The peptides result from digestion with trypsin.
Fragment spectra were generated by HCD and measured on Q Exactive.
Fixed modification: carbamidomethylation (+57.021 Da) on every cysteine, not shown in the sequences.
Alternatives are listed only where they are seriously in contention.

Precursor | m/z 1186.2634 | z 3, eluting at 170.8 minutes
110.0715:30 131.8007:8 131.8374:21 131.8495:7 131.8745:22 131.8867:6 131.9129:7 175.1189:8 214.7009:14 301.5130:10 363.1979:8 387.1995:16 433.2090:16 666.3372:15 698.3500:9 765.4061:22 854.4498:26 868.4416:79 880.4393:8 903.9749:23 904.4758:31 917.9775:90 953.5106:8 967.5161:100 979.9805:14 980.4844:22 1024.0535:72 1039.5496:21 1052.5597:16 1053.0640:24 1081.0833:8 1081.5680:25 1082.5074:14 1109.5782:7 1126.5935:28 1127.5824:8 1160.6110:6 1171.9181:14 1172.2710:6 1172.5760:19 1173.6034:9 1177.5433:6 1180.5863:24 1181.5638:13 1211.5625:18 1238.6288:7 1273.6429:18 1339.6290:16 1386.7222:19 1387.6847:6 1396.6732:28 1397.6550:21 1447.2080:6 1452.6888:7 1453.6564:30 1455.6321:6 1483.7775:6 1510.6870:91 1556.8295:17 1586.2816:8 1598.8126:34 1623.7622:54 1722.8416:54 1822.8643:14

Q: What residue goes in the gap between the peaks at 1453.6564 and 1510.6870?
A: The residue matching the gap of 57.0306 is glycine (G), residue mass 57.0215.

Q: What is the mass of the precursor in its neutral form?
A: 3555.768 Da, i.e. (m/z − 1.00728) × 3.

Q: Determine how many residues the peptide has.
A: Residue count: 34.

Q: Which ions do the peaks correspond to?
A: y(1) +R at 175.1189, y(3) +ST at 363.1979, y(6) +TTT at 666.3372, y(7) +V at 765.4061, y(8) +D at 880.4393, y(10) +AM at 1082.5074, y(11) +E at 1211.5625, y(12) +Q at 1339.6290, y(14) +GG at 1453.6564, y(15) +G at 1510.6870, y(16) +L at 1623.7622, y(17) +V at 1722.8416, y(19)++ +HV at 979.9805, b(3) +TER at 387.1995, b(10) at 1039.5496, b(11) +S at 1126.5935, b(14) +PIF at 1483.7775, b(15) +D at 1598.8126, b(16)++ +H at 868.4416, b(17)++ +V at 917.9775, b(18)++ +V at 967.5161, b(19)++ +L at 1024.0535, b(20)++ +G at 1052.5597, b(21)++ +G at 1081.0833, b(22)++ +G at 1109.5782, b(23)++ +Q at 1173.6034, b(25)++ +EA at 1273.6429, b(27)++ +MD at 1396.6732, b(27)-H2O++ at 1387.6847, parent-NH3+++ at 1180.5863, immonium H at 110.0715, y(19)++ M+1 at 980.4844, b(20)++ M+1 at 1053.0640

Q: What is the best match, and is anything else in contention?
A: TERPVNSAALSPIFDHVVLGGGQEAMDVTTTSTR
Confidence in the match: confident

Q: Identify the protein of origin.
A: Eukaryotic translation initiation factor 3 subunit I (EIF3I, E1C6T8, Gallus gallus), residues 228 to 261.